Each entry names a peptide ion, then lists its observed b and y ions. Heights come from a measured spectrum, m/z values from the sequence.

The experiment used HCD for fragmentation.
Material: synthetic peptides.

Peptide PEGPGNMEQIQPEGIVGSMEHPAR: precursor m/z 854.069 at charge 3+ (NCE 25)
175.119 / 16 y1
227.103 / 36 b2
284.124 / 56 b3
343.209 / 46 y3
414.195 / 8 y7++
442.706 / 18 y8++
480.268 / 20 y4
492.240 / 29 y9++
552.241 / 16 b6
577.293 / 17 y11++
609.310 / 14 y5
683.282 / 10 b7
690.340 / 98 y13++
740.351 / 10 y6
754.370 / 13 y14++
810.912 / 11 y15++
812.324 / 17 b8
827.383 / 24 y7
884.404 / 100 y8
940.383 / 42 b9
983.473 / 55 y9
1053.467 / 40 b10
1096.557 / 10 y10
1153.578 / 27 y11
1167.552 / 12 y22++
1181.526 / 73 b11
1379.674 / 57 y13
1464.642 / 13 b14

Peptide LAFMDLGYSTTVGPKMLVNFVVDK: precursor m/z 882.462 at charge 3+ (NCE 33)
147.113 / 21 y1
185.128 / 60 b2
262.140 / 33 y2
332.197 / 51 b3
361.208 / 33 y3
578.264 / 14 b5
673.879 / 13 y12++
721.388 / 11 y6
820.456 / 11 y7
824.461 / 26 y15++
867.977 / 19 y16++
949.508 / 30 y17++
978.019 / 100 y18++
1034.561 / 38 y19++
1092.074 / 59 y20++
1157.595 / 16 y21++
1231.129 / 11 y22++
1289.729 / 16 y11
1346.750 / 42 y12

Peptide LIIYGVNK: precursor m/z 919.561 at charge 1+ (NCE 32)
147.113 / 2 y1
227.175 / 34 b2
261.156 / 44 y2
340.259 / 31 b3
360.224 / 21 y3
417.246 / 73 y4
503.323 / 7 b4
560.344 / 29 b5
580.309 / 100 y5
659.413 / 33 b6
693.393 / 60 y6
773.456 / 9 b7
806.477 / 4 y7

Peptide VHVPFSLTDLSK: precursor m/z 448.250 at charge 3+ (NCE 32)
147.113 / 37 y1
217.132 / 23 b4++
234.145 / 20 y2
237.135 / 100 b2
334.182 / 5 b6++
336.203 / 88 b3
347.229 / 21 y3
390.724 / 8 b7++
433.256 / 4 b4
462.256 / 14 y4
563.304 / 16 y5
580.324 / 14 b5
667.356 / 3 b6
676.388 / 6 y6
763.420 / 4 y7

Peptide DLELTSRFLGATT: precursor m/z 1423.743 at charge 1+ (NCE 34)
229.118 / 12 b2
358.161 / 42 b3
471.245 / 18 b4
572.293 / 24 b5
609.324 / 7 y6
765.425 / 10 y7
815.426 / 38 b7
852.457 / 14 y8
953.505 / 8 y9
962.494 / 9 b8
1066.589 / 47 y10
1075.578 / 5 b9
1132.600 / 4 b10
1195.632 / 4 y11
1203.637 / 6 b11
1304.684 / 16 b12
1308.716 / 100 y12

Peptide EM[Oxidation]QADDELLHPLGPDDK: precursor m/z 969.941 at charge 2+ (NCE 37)
147.113 / 10 y1
262.140 / 30 y2
277.085 / 12 b2
377.167 / 4 y3
405.144 / 6 b3
474.219 / 18 y4
531.241 / 63 y5
644.325 / 18 y6
741.378 / 100 y7
878.437 / 11 y8
905.420 / 4 y16++
948.362 / 3 b8
991.521 / 4 y9
1104.605 / 3 y10
1348.674 / 3 y12
1463.701 / 3 y13

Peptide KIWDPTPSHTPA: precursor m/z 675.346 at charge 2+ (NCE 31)
187.108 / 100 y2
242.186 / 12 b2
288.155 / 19 y3
404.203 / 3 y8++
425.214 / 3 y4
428.266 / 12 b3
531.772 / 12 b9++
543.293 / 48 b4
582.296 / 20 b10++
609.299 / 18 y6
710.347 / 2 y7
741.393 / 11 b6
807.400 / 30 y8
922.427 / 18 y9
925.478 / 18 b8
1062.537 / 14 b9
1108.506 / 14 y10
1163.584 / 45 b10
1221.590 / 5 y11

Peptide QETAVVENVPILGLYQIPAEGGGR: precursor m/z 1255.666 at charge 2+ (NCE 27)
175.119 / 2 y1
232.140 / 1 y2
258.108 / 5 b2
289.162 / 2 y3
346.183 / 13 y4
359.156 / 3 b3
430.193 / 9 b4
475.226 / 3 y5
529.262 / 17 b5
546.263 / 2 y6
628.330 / 10 b6
643.316 / 100 y7
756.400 / 14 y8
757.373 / 9 b7
770.928 / 2 y15++
820.462 / 1 y16++
871.416 / 16 b8
884.458 / 9 y9
970.484 / 32 b9
1047.522 / 15 y10
1067.537 / 1 b10
1160.606 / 4 y11
1180.621 / 2 b11
1217.627 / 24 y12
1293.705 / 3 b12
1330.711 / 11 y13
1350.726 / 1 b13
1443.795 / 2 y14
1463.810 / 1 b14
1540.848 / 91 y15
1626.874 / 1 b15
1639.917 / 6 y16
1753.960 / 7 y17
1754.932 / 7 b16
1868.016 / 3 b17
1883.002 / 7 y18
1982.071 / 5 y19

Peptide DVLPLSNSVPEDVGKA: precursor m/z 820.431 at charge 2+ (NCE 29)
215.103 / 47 b2
218.150 / 4 y2
275.171 / 15 y3
328.187 / 11 b3
374.240 / 11 y4
425.239 / 6 b4
489.267 / 5 y5
538.324 / 2 b5
608.314 / 2 y12++
618.309 / 2 y6
625.356 / 2 b6
656.841 / 100 y13++
713.383 / 19 y14++
715.362 / 77 y7
739.398 / 1 b7
762.917 / 1 y15++
814.430 / 7 y8
826.430 / 2 b8
901.463 / 6 y9
925.499 / 3 b9
1015.505 / 7 y10
1102.537 / 18 y11
1151.594 / 1 b11
1215.622 / 4 y12
1312.674 / 22 y13

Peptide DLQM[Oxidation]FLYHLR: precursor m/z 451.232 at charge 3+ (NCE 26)
175.119 / 19 y1
213.135 / 7 y3++
229.118 / 37 b2
288.203 / 26 y2
294.666 / 15 y4++
351.208 / 18 y5++
357.177 / 8 b3
424.742 / 39 y6++
425.262 / 68 y3
498.260 / 73 y7++
504.212 / 6 b4
562.289 / 55 y8++
588.325 / 100 y4
618.832 / 3 y9++
651.281 / 2 b5
701.409 / 37 y5
764.365 / 1 b6
848.478 / 50 y6
995.513 / 4 y7

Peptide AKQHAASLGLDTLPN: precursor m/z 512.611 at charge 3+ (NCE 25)
110.071 / 1 imm H
133.061 / 4 y1
200.139 / 1 b2
230.114 / 100 y2
304.169 / 1 b6++
328.198 / 1 b3
343.198 / 1 y3
404.227 / 1 b8++
432.738 / 2 b9++
465.257 / 1 b4
489.280 / 5 b10++
536.294 / 2 b5
546.793 / 12 b11++
597.317 / 33 b12++
607.331 / 2 b6
653.859 / 22 b13++
694.363 / 1 b7
702.386 / 1 b14++
729.378 / 1 y7
732.894 / 1 y14++
807.447 / 2 b8
864.469 / 2 b9
977.553 / 2 b10
1092.580 / 2 b11
1193.627 / 3 b12

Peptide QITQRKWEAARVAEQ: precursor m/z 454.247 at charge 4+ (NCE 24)
147.076 / 27 y1
242.150 / 3 b2
381.209 / 1 b9+++
437.225 / 2 y8++
448.577 / 2 y11+++
456.921 / 1 b11+++
471.269 / 1 b7++
513.623 / 9 b13+++
524.946 / 5 y13+++
535.791 / 1 b8++
556.637 / 100 b14+++
562.641 / 20 y14+++
594.312 / 41 y10++
673.363 / 3 y6

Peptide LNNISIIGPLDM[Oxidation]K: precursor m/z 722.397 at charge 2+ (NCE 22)
147.113 / 3 y1
228.134 / 23 b2
294.148 / 11 y2
342.177 / 45 b3
409.175 / 8 y3
455.261 / 37 b4
542.293 / 9 b5
551.812 / 1 y10++
608.834 / 5 y11++
619.312 / 23 y5
655.377 / 19 b6
665.855 / 4 y12++
676.333 / 94 y6
768.461 / 16 b7
789.417 / 57 y7
825.483 / 6 b8
902.502 / 21 y8
989.534 / 100 y9
1035.620 / 2 b10
1102.618 / 12 y10
1150.647 / 3 b11
1216.661 / 12 y11